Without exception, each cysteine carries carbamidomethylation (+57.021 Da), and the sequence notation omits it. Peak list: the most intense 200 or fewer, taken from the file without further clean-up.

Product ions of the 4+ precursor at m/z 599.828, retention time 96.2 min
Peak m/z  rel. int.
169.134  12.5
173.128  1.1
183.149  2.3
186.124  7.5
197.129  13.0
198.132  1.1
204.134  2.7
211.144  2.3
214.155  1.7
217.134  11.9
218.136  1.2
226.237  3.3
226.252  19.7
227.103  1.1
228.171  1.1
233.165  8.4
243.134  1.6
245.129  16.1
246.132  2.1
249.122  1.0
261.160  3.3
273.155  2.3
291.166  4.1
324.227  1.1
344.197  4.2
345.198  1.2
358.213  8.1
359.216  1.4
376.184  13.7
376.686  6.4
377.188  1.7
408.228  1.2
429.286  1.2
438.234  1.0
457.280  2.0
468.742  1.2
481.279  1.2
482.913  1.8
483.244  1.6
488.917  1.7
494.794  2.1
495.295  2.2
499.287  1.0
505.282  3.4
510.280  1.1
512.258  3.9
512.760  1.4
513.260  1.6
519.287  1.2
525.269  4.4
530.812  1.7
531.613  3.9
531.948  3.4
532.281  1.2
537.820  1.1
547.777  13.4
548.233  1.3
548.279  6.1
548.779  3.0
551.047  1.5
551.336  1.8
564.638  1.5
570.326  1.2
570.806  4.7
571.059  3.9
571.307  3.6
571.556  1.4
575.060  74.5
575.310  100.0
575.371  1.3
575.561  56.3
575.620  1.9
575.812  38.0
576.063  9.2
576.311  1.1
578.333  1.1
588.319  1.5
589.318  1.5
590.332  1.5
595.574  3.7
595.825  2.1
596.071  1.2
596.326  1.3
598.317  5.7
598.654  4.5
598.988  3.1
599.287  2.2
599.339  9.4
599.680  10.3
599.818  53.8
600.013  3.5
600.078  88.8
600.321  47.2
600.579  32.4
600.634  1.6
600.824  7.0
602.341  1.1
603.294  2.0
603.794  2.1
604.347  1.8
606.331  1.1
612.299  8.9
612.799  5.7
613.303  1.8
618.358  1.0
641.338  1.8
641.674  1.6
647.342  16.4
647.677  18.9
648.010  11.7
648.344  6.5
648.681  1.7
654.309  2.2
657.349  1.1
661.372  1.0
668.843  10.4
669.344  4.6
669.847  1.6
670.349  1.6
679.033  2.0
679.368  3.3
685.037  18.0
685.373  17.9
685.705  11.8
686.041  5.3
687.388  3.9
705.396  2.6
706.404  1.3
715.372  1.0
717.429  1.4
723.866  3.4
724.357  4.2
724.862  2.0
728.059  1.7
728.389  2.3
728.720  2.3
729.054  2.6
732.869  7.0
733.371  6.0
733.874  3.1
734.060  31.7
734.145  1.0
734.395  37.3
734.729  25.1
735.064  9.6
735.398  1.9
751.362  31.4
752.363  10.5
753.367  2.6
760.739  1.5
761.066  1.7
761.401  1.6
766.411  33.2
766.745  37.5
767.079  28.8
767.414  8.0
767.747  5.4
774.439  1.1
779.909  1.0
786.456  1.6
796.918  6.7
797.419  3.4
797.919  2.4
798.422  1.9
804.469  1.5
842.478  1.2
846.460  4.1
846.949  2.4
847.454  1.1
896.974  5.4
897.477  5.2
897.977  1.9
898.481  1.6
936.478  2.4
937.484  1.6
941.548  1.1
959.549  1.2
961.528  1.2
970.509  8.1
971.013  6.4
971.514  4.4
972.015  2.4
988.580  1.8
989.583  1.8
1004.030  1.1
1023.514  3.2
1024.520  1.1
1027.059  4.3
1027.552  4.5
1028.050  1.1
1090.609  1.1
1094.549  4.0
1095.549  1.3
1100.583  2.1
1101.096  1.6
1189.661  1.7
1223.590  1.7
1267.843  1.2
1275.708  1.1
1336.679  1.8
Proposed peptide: VPFLFTVKQLEASGKPESFSGK
Confidence in the match: 99%
Calculated mass: 2395.2787 Da | Backbone bonds with an ion: 19 of 21 | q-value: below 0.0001 | Measured neutral mass: 2395.283 Da | Stretches of unproven order: G14-K15, G21-K22
Fragment matches:
m/z 169.134: a(2)
m/z 186.124: y(2)-H2O
m/z 197.129: b(2)
m/z 198.132: b(2) 13C
m/z 204.134: y(2)
m/z 217.134: internal PF-CO
m/z 218.136: internal PF-CO 13C
m/z 227.103: internal PE
m/z 228.171: internal VK
m/z 233.165: internal FL-CO
m/z 243.134: internal LE
m/z 245.129: internal PF
m/z 246.132: internal PF 13C
m/z 249.122: internal FT
m/z 261.160: internal FL
m/z 273.155: y(3)-H2O
m/z 291.166: y(3)
m/z 344.197: b(3)
m/z 345.198: b(3) 13C
m/z 358.213: internal PFL
m/z 359.216: internal PFL 13C
m/z 376.184: y(7)++
m/z 376.686: y(7)++ 13C
m/z 377.188: y(7)++ 13C2
m/z 408.228: internal FLF
m/z 429.286: a(4)
m/z 438.234: y(4)
m/z 457.280: b(4)
m/z 468.742: y(9)++
m/z 488.917: y(14)+++
m/z 499.287: internal KQLE
m/z 505.282: internal PFLF
m/z 512.258: y(10)++
m/z 512.760: y(10)++ 13C
m/z 513.260: y(10)++ 13C2
m/z 525.269: y(5)
m/z 530.812: b(9)++
m/z 531.613: y(15)+++
m/z 531.948: y(15)+++ 13C
m/z 532.281: y(15)+++ 13C2
m/z 547.777: y(11)++
m/z 548.233: internal PESFS
m/z 548.279: y(11)++ 13C
m/z 548.779: y(11)++ 13C2
m/z 564.638: y(16)+++
m/z 575.060: y(21)++++
m/z 575.310: y(21)++++ 13C
m/z 575.561: y(21)++++ 13C2
m/z 575.812: y(21)++++ 13C3
m/z 595.574: precursor-NH3++++
m/z 595.825: precursor-NH3++++ 13C
m/z 596.071: precursor-NH3++++ 13C2
m/z 596.326: precursor-NH3++++ 13C3
m/z 603.294: y(12)-H2O++
m/z 603.794: y(12)-H2O++ 13C
m/z 604.347: b(5)
m/z 606.331: internal PFLFT
m/z 612.299: y(12)++
m/z 612.799: y(12)++ 13C
m/z 613.303: y(12)++ 13C2
m/z 647.342: y(18)+++
m/z 647.677: y(18)+++ 13C
m/z 648.010: y(18)+++ 13C2
m/z 648.344: y(18)+++ 13C3
m/z 654.309: y(6)
m/z 668.843: y(13)++
m/z 669.344: y(13)++ 13C
m/z 669.847: y(13)++ 13C2
m/z 670.349: y(13)++ 13C3
m/z 685.037: y(19)+++
m/z 685.373: y(19)+++ 13C
m/z 685.705: y(19)+++ 13C2
m/z 686.041: y(19)+++ 13C3
m/z 687.388: b(12)++
m/z 705.396: b(6)
m/z 706.404: b(6) 13C
m/z 723.866: y(14)-H2O++
m/z 724.357: y(14)-NH3++
m/z 724.862: y(14)-NH3++ 13C
m/z 732.869: y(14)++
m/z 733.371: y(14)++ 13C
m/z 733.874: y(14)++ 13C2
m/z 734.060: y(20)+++
m/z 734.395: y(20)+++ 13C
m/z 734.729: y(20)+++ 13C2
m/z 735.064: y(20)+++ 13C3
m/z 751.362: y(7)
m/z 752.363: y(7) 13C
m/z 753.367: y(7) 13C2
m/z 766.411: y(21)+++
m/z 766.745: y(21)+++ 13C
m/z 767.079: y(21)+++ 13C2
m/z 767.414: y(21)+++ 13C3
m/z 786.456: b(7)-H2O
m/z 796.918: y(15)++
m/z 797.419: y(15)++ 13C
m/z 797.919: y(15)++ 13C2
m/z 798.422: y(15)++ 13C3
m/z 804.469: b(7)
m/z 846.460: y(16)++
m/z 896.974: y(17)++
m/z 897.477: y(17)++ 13C
m/z 897.977: y(17)++ 13C2
m/z 898.481: y(17)++ 13C3
m/z 936.478: y(9)
m/z 937.484: y(9) 13C
m/z 970.509: y(18)++
m/z 971.013: y(18)++ 13C
m/z 971.514: y(18)++ 13C2
m/z 972.015: y(18)++ 13C3
m/z 1023.514: y(10)
m/z 1024.520: y(10) 13C
m/z 1027.059: y(19)++
m/z 1094.549: y(11)
m/z 1095.549: y(11) 13C
m/z 1100.583: y(20)++
m/z 1223.590: y(12)
m/z 1336.679: y(13)

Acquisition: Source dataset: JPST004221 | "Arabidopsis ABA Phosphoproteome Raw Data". Material from Arabidopsis thaliana was analysed. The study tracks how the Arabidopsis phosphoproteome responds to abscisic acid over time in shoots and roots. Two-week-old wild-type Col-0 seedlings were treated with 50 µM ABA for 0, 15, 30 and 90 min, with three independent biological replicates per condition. The sample: strain: Col-0; genotype: wild type; material: shoot; treatment: abscisic acid (ABA); dose: 50 µM; time: 90 min; extract: phosphopeptide enrichment (HAMMOC). The protease used was trypsin. Note that the data were acquired on Q Exactive with HCD fragmentation.